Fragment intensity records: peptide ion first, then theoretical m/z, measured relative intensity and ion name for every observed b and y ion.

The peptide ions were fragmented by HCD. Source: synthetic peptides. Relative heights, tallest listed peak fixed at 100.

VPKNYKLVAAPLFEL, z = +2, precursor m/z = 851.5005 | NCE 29
132.1019 4 y1
197.1284 20 b2
261.1445 12 y2
325.2234 13 b3
408.2129 30 y3
422.2580 2 b7++
439.2664 8 b4
471.7922 1 b8++
507.3108 1 b9++
521.2970 2 y4
542.8293 17 b10++
591.3557 37 b11++
602.3297 13 b5
618.3497 100 y5
647.8977 50 b12++
689.3868 21 y6
721.4319 48 b13++
730.4246 10 b6
753.4399 4 y13++
760.4240 9 y7
785.9532 45 b14++
801.9663 14 y14++
843.5087 20 b7
859.4924 3 y8
942.5771 26 b8
972.5764 2 y9
1013.6143 26 b9
1084.6514 88 b10
1100.6714 3 y10
1181.7041 2 b11
1263.7347 3 y11
1294.7882 27 b12
1377.7777 6 y12
1441.8566 13 b13
1505.8727 5 y13

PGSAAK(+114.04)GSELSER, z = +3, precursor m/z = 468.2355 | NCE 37
155.0815 18 b2
175.1190 29 y1
242.1135 21 b3
304.1616 5 y2
313.1506 20 b4
384.1878 24 b5
391.1936 41 y3
504.2776 54 y4
545.7780 4 y9++
581.2966 2 y10++
633.3203 28 y5
720.3522 30 y6
777.3737 100 y7
899.4218 3 b9
1019.5116 6 y8
1090.5487 5 y9

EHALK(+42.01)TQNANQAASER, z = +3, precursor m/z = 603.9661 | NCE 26
175.1190 7 y1
267.1088 17 b2
304.1616 6 y2
311.1714 7 b5++
331.1668 5 y6++
338.1459 12 b3
361.6952 9 b6++
388.1883 9 y7++
391.1936 34 y3
423.7068 2 y8++
425.7245 9 b7++
451.2299 15 b4
462.2307 80 y4
480.7283 5 y9++
482.7460 31 b8++
518.2645 61 b9++
533.2678 98 y5
544.7576 4 y10++
575.2860 14 b10++
595.2814 7 y11++
621.3355 51 b5
639.3153 28 b11++
661.3264 58 y6
674.8339 12 b12++
680.3342 2 y12++
710.3524 2 b13++
722.3832 21 b6
775.3693 100 y7
846.4064 33 y8
850.4418 17 b7
960.4493 34 y9
964.4847 11 b8
1035.5217 16 b9
1088.5079 2 y10
1149.5647 6 b10

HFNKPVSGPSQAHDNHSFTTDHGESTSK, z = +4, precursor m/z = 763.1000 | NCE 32
147.1128 38 y1
234.1448 12 y2
285.1346 100 b2
362.2005 19 b6++
399.1775 12 b3
422.2245 12 y4
527.2725 25 b4
585.2766 12 b16+++
590.2989 12 b11++
605.2728 12 y11++
608.2886 50 y6
614.2873 25 b17+++
624.2699 12 y17+++
648.7888 12 y12++
717.3182 12 y13++
723.3937 12 b6
728.3177 25 y20+++
745.3475 75 y7
751.8604 31 b14++
769.0175 12 b21+++
774.3397 12 y14++
776.3355 25 y22+++
808.8818 19 b15++
831.8531 12 y15++
841.7092 44 y24+++
860.3745 25 y8
876.7252 12 b24+++
877.4113 19 b16++
884.4075 19 y25+++
900.3826 38 y16++
922.4219 38 y26+++
935.9012 25 y17++
961.4221 19 y9
1043.4464 12 y19++
1062.4698 31 y10
1091.9729 19 y20++
1120.4836 25 y21++
1163.9996 44 y22++
1179.5906 12 b11
1209.5382 19 y11
1213.5338 12 y23++
1262.0602 44 y24++
1296.5702 25 y12

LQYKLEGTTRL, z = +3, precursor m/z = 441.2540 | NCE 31
242.1499 37 b2
245.6528 1 y4++
288.2030 5 y2
389.2507 15 y3
459.2744 52 y8++
490.2984 12 y4
533.3082 5 b4
540.8060 63 y9++
547.3198 89 y5
595.8300 71 b10++
604.8353 21 y10++
676.3624 85 y6
789.4465 100 y7
917.5414 15 y8

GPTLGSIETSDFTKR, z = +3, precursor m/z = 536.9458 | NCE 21
155.0815 11 b2
256.1292 14 b3
369.2133 7 b4
427.7220 2 y7++
492.2433 3 y8++
548.7853 4 y9++
592.3013 12 y10++
620.8120 100 y11++
677.3541 38 y12++
727.8779 48 y13++
753.3890 1 y6
854.4366 1 y7

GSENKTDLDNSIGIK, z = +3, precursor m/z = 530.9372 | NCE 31
147.1128 32 y1
260.1969 5 y2
309.1481 5 b6++
317.2183 29 y3
366.6616 4 b7++
430.3024 12 y4
487.7613 6 y9++
516.2413 22 b5
517.3344 23 y5
617.2889 18 b6
631.3774 44 y6
732.3159 100 b7
746.4043 91 y7
845.4000 11 b8
859.4883 32 y8
960.4269 9 b9
974.5153 11 y9
1161.5018 4 b11

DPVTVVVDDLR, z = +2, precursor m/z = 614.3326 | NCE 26
175.1190 3 y1
213.0870 33 b2
288.2030 33 y2
312.1554 61 b3
403.2299 7 y3
408.2347 1 y7++
413.2031 47 b4
508.2928 3 y9++
512.2715 19 b5
518.2569 18 y4
556.8192 11 y10++
611.3399 21 b6
617.3253 50 y5
710.4083 5 b7
716.3937 96 y6
815.4622 60 y7
825.4352 1 b8
916.5098 100 y8
940.4622 3 b9
1015.5782 13 y9

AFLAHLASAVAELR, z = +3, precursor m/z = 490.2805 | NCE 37
175.1190 38 y1
219.1128 19 b2
270.6501 2 b5++
288.2030 79 y2
332.1969 5 b3
403.2340 2 b4
417.2456 23 y3
488.2827 100 y4
533.8038 9 y10++
540.2929 21 b5
569.3224 2 y11++
587.3511 41 y5
653.3770 24 b6
658.3882 15 y6
724.4141 9 b7
745.4203 34 y7
811.4461 10 b8
816.4574 63 y8
882.4832 8 b9
929.5414 40 y9
1066.6003 4 y10
1137.6375 2 y11

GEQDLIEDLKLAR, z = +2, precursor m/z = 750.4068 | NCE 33
175.1190 22 y1
187.0713 24 b2
246.1561 14 y2
315.1299 14 b3
359.2401 18 y3
422.7480 2 y7++
430.1569 31 b4
479.2900 5 y8++
487.3351 15 y4
535.8320 8 y9++
543.2409 23 b5
593.3455 6 y10++
600.4191 36 y5
656.3250 6 b6
657.3748 10 y11++
715.4461 31 y6
721.8961 2 y12++
785.3676 2 b7
844.4887 100 y7
900.3945 1 b8
957.5728 87 y8
1013.4786 1 b9
1070.6569 29 y9
1185.6837 35 y10
1254.6576 2 b11
1313.7423 6 y11

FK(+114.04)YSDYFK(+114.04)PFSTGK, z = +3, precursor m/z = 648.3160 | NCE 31
147.1128 2 y1
204.1343 4 y2
305.1819 6 y3
318.6712 13 y6++
390.2136 11 b2
392.2140 12 y4
439.7402 10 y7++
513.2744 6 y8++
539.2824 7 y5
553.2769 8 b3
594.8060 2 y9++
636.3351 100 y6
640.3090 2 b4
654.3064 4 b8++
755.3359 11 b5
777.3672 2 y12++
878.4730 15 y7
898.4361 1 y13++
918.3992 18 b6
1025.5415 4 y8
1065.4677 11 b7
1307.6055 1 b8

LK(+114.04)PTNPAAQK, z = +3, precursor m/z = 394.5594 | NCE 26
147.1128 10 y1
257.6528 100 y5++
275.1714 11 y2
277.6685 1 b4++
334.6899 3 b5++
346.2085 36 y3
356.2292 29 b2
383.2163 4 b6++
413.7245 8 y8++
417.2456 41 y4
514.2984 100 y5
534.7935 1 y9++
554.3297 17 b4
628.3413 3 y6
668.3726 35 b5
729.3890 1 y7
826.4418 2 y8